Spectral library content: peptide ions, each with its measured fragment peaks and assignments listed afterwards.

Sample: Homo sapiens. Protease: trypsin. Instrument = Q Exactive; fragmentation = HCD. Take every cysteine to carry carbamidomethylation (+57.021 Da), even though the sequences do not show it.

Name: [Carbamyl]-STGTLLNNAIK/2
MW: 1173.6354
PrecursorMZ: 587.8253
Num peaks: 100
120.081 10
127.087 5
129.102 41 y1-H2O
130.086 20 y1-NH3
131.045 5 b1
133.043 7
136.076 8
143.081 6
143.118 5
147.113 44 y1
157.097 6
159.076 6
161.092 6
163.087 5
169.133 6
171.076 5
171.112 6
172.071 5
173.092 6
175.119 10
183.149 24
185.165 8
186.124 5
187.144 15
189.087 7
191.081 13
196.072 6
197.128 6
199.108 6
201.123 5
204.134 17
211.144 10
213.123 10
214.082 16 b2-H2O
215.139 6
228.097 5
229.093 5
242.113 6 TGT-H2O internal
242.186 5 y2-H2O
247.111 5
260.124 6 TGT internal
260.197 11 y2
269.125 5
271.103 13 b3-H2O
289.114 5 b3
290.150 13
300.130 12 NNA internal
311.135 6
317.218 31
329.145 6
331.234 7 y3
333.123 5
336.129 5
354.139 6
372.151 20 b4-H2O
390.161 8 b4
413.213 13 LNNA internal
424.220 5
432.726 33
445.277 11 y4
463.276 9 y9-H2O++
467.224 5
472.247 5
481.253 100
485.235 10 b5-H2O
502.283 5
503.282 10
509.275 5
513.801 7 y10-H2O++
526.298 9
542.293 5 y5-NH3
548.235 10
559.319 36 y5
565.850 6
579.289 13
596.267 5
597.269 7
600.372 7
645.288 38
666.346 12
672.403 66 y6
692.374 8
709.351 8
710.354 8
712.349 4
758.373 6
767.394 19
785.487 35 y7
793.419 43
799.373 8
823.436 6
833.404 6
864.445 48
886.535 13 y8
906.504 8
925.544 10 y9-H2O
941.514 5
943.558 20 y9
961.498 33
1003.555 7
Estimated confidence: 85%